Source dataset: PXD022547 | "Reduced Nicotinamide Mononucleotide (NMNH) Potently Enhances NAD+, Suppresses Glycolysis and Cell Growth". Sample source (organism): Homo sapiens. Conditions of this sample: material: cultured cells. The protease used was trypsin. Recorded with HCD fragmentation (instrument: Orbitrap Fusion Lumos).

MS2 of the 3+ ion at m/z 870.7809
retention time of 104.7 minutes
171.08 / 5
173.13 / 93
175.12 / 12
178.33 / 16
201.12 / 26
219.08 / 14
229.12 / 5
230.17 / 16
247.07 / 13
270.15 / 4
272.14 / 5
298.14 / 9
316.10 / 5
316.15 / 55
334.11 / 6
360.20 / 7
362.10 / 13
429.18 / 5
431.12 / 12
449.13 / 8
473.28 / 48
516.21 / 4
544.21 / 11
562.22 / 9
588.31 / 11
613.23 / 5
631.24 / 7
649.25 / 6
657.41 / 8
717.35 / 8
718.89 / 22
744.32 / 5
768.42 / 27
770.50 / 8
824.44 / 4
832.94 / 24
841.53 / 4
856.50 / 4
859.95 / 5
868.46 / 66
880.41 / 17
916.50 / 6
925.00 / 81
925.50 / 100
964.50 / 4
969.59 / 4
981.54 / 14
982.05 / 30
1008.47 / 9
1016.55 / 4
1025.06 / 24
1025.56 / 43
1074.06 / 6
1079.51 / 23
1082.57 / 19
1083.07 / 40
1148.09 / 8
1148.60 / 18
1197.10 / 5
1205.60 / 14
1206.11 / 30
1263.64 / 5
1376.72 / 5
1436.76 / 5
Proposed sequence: SLDMDSIIAEVK(tmt)AQYEDIANR 99%
Modified residues: a TMT 6/10/11-plex tag on K12
Mass error: -0.0 ppm
Bonds covered: 18 of 20
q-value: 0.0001
Protein: Keratin, type II cytoskeletal 8 (KRT8, P05787)
Protein's organism: Homo sapiens
Labelled peaks: 173.13 -> a2, 175.12 -> y1, 201.12 -> b2, 219.08 -> int DM-CO, 229.12 -> int LD, 230.17 -> intact tag, 247.07 -> int DM, 272.14 -> y2-NH3, 298.14 -> b3-H2O, 316.10 -> int MDS-H2O, 316.15 -> b3, 334.11 -> int MDS, 360.20 -> y3, 362.10 -> int DMD, 429.18 -> b4-H2O, 449.13 -> int DMDS, 473.28 -> y4, 544.21 -> b5-H2O, 562.22 -> b5, 588.31 -> y5, 631.24 -> b6-H2O, 649.25 -> b6, 657.41 -> int AEVK(tmt), 717.35 -> y6, 718.89 -> y10^2+, 744.32 -> b7-H2O, 768.42 -> y11^2+, 824.44 -> y12-NH3^2+, 832.94 -> y12^2+, 859.95 -> y13-NH3^2+, 868.46 -> y13^2+, 880.41 -> y7, 916.50 -> y14-NH3^2+, 925.00 -> y14^2+, 925.50 -> y14^2+ isotope, 981.54 -> y15^2+, 982.05 -> y15^2+ isotope, 1008.47 -> y8, 1016.55 -> y16-NH3^2+, 1025.06 -> y16^2+, 1025.56 -> y16^2+ isotope, 1074.06 -> y17-NH3^2+, 1079.51 -> y9, 1082.57 -> y17^2+, 1083.07 -> y17^2+ isotope, 1148.09 -> y18^2+, 1148.60 -> y18^2+ isotope, 1197.10 -> y19-NH3^2+, 1205.60 -> y19^2+, 1206.11 -> y19^2+ isotope, 1436.76 -> y10